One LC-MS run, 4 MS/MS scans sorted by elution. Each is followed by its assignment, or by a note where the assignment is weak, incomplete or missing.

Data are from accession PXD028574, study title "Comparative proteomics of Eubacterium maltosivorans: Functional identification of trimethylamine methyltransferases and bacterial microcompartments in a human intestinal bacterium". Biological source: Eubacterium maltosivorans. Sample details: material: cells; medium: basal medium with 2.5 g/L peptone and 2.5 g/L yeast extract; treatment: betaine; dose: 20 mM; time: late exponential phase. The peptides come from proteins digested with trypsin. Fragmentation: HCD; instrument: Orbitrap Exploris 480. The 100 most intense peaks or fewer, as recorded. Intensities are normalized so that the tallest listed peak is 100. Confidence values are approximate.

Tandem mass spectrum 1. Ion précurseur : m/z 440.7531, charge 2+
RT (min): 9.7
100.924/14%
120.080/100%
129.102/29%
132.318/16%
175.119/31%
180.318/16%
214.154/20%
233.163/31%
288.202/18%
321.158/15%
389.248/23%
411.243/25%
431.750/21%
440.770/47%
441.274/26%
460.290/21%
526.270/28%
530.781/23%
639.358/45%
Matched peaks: 175.119 = y1 +R; 411.243 = y3 +VH; 526.270 = y4 +D; 639.358 = y5 +L; 214.154 = a2; 431.750 = precursor-18^2; 441.274 = int ILDV
Suggested sequence: QILDVHR [confident, 98%]

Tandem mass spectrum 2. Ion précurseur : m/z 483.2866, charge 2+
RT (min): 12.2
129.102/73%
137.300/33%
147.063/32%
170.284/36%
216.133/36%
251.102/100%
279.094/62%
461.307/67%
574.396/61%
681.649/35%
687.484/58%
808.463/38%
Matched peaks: 461.307 = y4; 574.396 = y5 +I; 687.484 = y6 +L; 279.094 = b2 +DY; 129.102 = y1-18; 251.102 = a2; 216.133 = int SK
Suggested sequence: DYLIVSKK [fairly confident, 90%]

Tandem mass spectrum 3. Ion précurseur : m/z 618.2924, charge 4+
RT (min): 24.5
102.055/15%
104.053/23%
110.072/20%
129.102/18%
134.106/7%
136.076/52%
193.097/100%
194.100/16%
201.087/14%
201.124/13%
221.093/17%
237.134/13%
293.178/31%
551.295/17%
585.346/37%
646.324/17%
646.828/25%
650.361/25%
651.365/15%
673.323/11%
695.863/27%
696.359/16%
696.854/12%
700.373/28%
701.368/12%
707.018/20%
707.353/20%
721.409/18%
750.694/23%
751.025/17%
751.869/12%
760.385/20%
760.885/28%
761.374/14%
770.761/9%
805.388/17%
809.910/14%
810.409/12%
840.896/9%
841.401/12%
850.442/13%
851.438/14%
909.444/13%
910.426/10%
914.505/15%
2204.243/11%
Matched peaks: 585.346 = y5; 293.178 = y5^2; 700.373 = y6 +D; 914.505 = y8 +TL; 673.323 = y12^2; 805.388 = y14^2 +YT; 840.896 = y15^2 +A; 909.444 = y16^2 +H; 707.018 = y19^3 +TTV; 750.694 = y20^3 +M; 221.093 = b2 +GY; 129.102 = y1-18; 193.097 = a2; 201.124 = int TV; 237.134 = int VH; 104.053 = Imm-M; 110.072 = Imm-H; 136.076 = Imm-Y; 194.100 = a2 isotope; 707.353 = y19^3 isotope; 751.025 = y20^3 isotope; 841.401 = y15^2 isotope
Suggested sequence: GYMTTVHAYTGDQMTLDGPQRK [fairly confident, 90%]

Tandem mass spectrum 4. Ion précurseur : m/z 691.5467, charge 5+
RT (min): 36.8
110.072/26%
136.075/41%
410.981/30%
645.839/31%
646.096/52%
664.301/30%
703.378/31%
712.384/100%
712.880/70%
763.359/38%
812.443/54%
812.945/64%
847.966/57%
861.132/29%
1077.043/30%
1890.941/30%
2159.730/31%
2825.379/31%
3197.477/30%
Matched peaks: 712.384 = y14^2; 812.443 = y16^2 +SI; 847.966 = y17^2 +A; 664.301 = b6; 763.359 = b7 +V; 703.378 = y14-18^2; 110.072 = Imm-H; 136.075 = Imm-Y; 712.880 = y14^2 isotope; 812.945 = y16^2 isotope
Suggested sequence: VHPDNTVFTYQGDGDLASIGTAEIIHAAARGEK [tentative, 60%]